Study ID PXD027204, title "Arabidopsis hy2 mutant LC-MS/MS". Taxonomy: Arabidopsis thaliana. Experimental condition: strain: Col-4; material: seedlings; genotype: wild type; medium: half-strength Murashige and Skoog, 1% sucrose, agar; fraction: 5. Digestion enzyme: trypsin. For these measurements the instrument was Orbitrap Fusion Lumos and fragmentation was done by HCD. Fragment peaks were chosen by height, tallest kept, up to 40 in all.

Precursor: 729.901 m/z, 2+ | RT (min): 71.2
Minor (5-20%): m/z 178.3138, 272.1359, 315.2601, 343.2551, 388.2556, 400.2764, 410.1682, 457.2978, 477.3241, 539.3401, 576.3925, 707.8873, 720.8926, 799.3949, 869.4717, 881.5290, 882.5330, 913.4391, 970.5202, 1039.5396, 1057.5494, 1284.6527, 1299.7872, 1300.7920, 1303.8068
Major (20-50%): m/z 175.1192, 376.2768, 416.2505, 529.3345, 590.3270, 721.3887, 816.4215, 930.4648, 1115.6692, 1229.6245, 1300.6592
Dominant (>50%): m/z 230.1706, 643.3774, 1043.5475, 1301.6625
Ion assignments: 175.1192 = y1+ | 230.1706 = intact tag | 272.1359 = y2-NH3+ | 388.2556 = a1+ | 416.2505 = b1+ | 529.3345 = b2+ | 590.3270 = y5+ | 643.3774 = b3+ | 720.8926 = precursor-H2O++ | 721.3887 = precursor-NH3++ | 799.3949 = y7-NH3+ | 816.4215 = y7+ | 869.4717 = b5+ | 913.4391 = y8-NH3+ | 930.4648 = y8+ | 970.5202 = b6+ | 1039.5396 = b7-H2O+ | 1043.5475 = y9+ | 1057.5494 = b7+
Suggested sequence: (+229.16)-WLNPETSLNR
Conf.: secure
Alternatives: none in contention
Modifications: a TMT 6/10/11-plex tag on the N-terminus; Monoisotopic mass: 1457.7830 Da; Bond coverage: 7 of 9; Precursor neutral mass: 1457.787 Da; Order taken from the database: P4-E5, L8-N9